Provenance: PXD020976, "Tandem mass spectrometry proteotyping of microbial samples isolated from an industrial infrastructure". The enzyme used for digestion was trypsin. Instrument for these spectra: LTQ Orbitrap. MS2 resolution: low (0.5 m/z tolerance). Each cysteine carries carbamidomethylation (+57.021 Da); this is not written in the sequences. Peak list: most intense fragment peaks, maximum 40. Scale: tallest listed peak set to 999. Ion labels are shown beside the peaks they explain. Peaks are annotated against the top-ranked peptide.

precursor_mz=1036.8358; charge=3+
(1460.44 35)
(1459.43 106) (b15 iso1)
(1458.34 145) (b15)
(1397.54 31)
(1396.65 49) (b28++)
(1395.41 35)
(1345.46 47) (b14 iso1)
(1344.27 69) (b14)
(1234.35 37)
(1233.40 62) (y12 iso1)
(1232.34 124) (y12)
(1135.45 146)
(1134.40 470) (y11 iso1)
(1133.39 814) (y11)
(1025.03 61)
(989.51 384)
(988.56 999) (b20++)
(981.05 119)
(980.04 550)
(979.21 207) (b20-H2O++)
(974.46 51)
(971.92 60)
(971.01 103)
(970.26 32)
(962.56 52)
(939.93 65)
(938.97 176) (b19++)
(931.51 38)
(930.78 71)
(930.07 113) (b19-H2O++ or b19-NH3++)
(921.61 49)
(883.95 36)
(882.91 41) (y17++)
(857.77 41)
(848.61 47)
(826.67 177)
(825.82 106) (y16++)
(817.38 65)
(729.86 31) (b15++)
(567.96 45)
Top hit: DKGSGANGGDLDWANPGTYVPEFSAALTGLK
Certainty: 0.60
Close rivals: something else (0.40)